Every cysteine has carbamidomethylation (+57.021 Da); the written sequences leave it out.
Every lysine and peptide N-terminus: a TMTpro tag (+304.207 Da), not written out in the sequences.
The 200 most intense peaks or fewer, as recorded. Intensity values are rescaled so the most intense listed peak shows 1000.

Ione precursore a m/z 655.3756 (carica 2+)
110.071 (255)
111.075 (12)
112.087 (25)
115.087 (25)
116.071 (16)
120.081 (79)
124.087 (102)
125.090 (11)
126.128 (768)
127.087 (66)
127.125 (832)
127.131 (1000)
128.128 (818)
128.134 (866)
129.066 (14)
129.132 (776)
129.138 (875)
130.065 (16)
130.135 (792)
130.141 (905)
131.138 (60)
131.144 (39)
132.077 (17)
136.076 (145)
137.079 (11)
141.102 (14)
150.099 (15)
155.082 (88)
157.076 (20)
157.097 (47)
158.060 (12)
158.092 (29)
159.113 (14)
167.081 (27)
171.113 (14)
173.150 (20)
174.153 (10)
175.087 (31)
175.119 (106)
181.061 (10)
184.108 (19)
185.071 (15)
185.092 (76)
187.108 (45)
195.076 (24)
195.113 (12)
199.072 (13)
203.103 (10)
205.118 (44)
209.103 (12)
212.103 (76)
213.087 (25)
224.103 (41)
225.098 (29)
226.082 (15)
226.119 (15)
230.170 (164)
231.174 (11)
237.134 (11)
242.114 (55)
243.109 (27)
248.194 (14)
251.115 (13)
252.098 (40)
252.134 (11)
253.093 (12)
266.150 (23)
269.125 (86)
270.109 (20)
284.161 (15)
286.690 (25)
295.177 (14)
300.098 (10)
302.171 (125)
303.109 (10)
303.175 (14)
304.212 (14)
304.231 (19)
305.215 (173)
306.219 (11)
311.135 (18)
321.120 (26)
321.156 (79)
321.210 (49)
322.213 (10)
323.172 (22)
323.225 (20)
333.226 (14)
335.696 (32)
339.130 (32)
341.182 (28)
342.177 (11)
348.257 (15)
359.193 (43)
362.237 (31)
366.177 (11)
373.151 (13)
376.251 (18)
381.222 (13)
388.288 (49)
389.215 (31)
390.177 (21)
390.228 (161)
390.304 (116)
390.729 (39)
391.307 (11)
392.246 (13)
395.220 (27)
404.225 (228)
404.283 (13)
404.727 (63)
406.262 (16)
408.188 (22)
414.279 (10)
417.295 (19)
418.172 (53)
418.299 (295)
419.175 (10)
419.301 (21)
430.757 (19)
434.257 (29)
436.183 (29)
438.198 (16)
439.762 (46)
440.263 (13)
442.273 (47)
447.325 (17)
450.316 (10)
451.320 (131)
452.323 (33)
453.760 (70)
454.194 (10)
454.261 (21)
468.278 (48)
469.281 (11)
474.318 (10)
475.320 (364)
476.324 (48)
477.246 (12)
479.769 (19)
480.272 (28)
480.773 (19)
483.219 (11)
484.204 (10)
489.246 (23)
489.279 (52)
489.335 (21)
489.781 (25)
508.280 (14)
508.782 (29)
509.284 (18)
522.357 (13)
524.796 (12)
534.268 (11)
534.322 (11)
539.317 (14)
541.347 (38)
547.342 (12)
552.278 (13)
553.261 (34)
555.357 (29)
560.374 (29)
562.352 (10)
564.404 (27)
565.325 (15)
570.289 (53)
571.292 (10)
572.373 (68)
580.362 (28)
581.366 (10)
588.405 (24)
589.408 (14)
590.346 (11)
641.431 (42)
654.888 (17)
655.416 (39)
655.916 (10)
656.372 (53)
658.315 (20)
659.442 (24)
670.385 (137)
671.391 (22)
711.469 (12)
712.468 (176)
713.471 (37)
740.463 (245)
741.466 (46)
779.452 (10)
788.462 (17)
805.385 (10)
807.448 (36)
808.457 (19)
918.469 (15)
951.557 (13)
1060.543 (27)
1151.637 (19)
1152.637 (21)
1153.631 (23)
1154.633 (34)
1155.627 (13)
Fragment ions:
205.118  y(2) +SV
302.171  y(3) +P
359.193  y(4) +G
570.289  y(6) +PN
418.299  b(1) +L
475.320  b(2) +G
572.373  b(3) +P
740.463  b(5) +PA
951.557  b(7) +PN
187.108  y(2)-H2O
284.161  y(3)-H2O
341.182  y(4)-H2O
552.278  y(6)-H2O
553.261  y(6)-NH3
390.304  a(1)
447.325  a(2)
712.468  a(5)
224.103  internal-GPS-H2O
242.114  internal-GPS
252.134  internal-GPP
266.150  internal-PPA
269.125  internal-PNG
323.172  internal-GPPA
366.177  internal-PNGP
477.246  internal-PPAPN
534.268  internal-PPAPNG
305.215  tag ion
126.128  reporter ion
127.125  reporter ion
127.131  reporter ion
128.128  reporter ion
128.134  reporter ion
129.132  reporter ion
129.138  reporter ion
130.135  reporter ion
130.141  reporter ion
131.138  reporter ion
131.144  reporter ion
303.175  y(3) isotope
306.219  tag ion isotope
391.307  a(1) isotope
419.301  b(1) isotope
476.324  b(2) isotope
571.292  y(6) isotope
713.471  a(5) isotope
741.466  b(5) isotope
Proposed sequence: LGPPAPNGPSV
Conf.: 99%
Other possibilities: none found
Modified residues: only the fixed ones | Theoretical neutral mass: 1308.7362 Da | Precursor error: +0.3 ppm | Matched intensity: 67% | Cleavages seen: 7 of 10 | Taxon: Homo sapiens
Likely also present: HLDHVAALFPGDVDR (3+), giving y(1) 175.119, y(3) 389.215, b(2) 555.357, y(6) 658.315, b(3) 670.385, y(7) 805.385, b(4) 807.448, y(8) 918.469, y(10) 1060.543

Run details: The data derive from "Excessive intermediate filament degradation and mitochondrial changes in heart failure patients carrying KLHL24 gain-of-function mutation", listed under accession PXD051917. The sample under study is from Homo sapiens. The protein sample was treated with trypsin for digestion. These are HCD spectra acquired on Orbitrap Exploris 480.